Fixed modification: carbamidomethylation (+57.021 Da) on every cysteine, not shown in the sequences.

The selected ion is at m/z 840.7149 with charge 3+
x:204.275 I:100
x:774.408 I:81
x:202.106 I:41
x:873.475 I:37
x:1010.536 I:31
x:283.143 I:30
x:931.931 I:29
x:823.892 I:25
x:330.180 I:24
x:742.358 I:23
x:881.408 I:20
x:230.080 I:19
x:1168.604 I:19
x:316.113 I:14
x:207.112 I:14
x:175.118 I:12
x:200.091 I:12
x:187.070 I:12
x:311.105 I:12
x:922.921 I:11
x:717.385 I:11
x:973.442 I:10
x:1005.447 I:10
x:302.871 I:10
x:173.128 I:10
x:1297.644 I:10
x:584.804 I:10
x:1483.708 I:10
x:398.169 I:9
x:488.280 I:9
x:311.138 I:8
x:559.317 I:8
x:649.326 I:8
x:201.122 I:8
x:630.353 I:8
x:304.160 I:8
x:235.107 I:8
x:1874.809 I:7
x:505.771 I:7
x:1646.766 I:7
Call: ISFYM[Oxidation]TN[Deamidated]YGEEGTHVGSAAALER, probability 99%
Modifications: oxidation on M5 and deamidation on N7 | Mass error: -1.8 ppm | Bonds covered: 17 of 22 | Protein: 2-oxoisovalerate dehydrogenase subunit alpha, mitochondrial (Bckdha, P50136) | Position in protein: 125-147 | Taxon: Mus musculus | Observed mass: 2519.123 Da
Matched peaks: 774.408 is y8 | 873.475 is y9 | 1010.536 is y10 | 283.143 is int. FY-CO | 931.931 is y18(2+) | 823.892 is y16(2+) | 330.180 is b3-H2O | 742.358 is y15(2+) | 881.408 is y17(2+) | 1168.604 is y12 | 316.113 is int. GEE | 207.112 is int. SF-CO | 175.118 is y1 | 187.070 is int. GE | 311.105 is int. YM[Oxidation] | 922.921 is y18-H2O(2+) | 717.385 is y7 | 973.442 is y19-CH4SO(2+) | 1005.447 is y19(2+) | 173.128 is a2 | 1297.644 is y13 | 584.804 is y12(2+) | 1483.708 is y15 | 398.169 is int. SFY | 488.280 is y4 | 311.138 is int. FY | 559.317 is y5 | 649.326 is y13(2+) | 201.122 is b2 | 630.353 is y6 | 304.160 is y2 | 235.107 is int. SF | 505.771 is y10(2+) | 1646.766 is y16

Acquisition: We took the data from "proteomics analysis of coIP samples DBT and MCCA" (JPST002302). Biological source: Mus musculus. The sample: treatment: anti-DBT antibody pull-down. enzyme=trypsin. The instrument in this experiment was Q Exactive; ions were fragmented by HCD.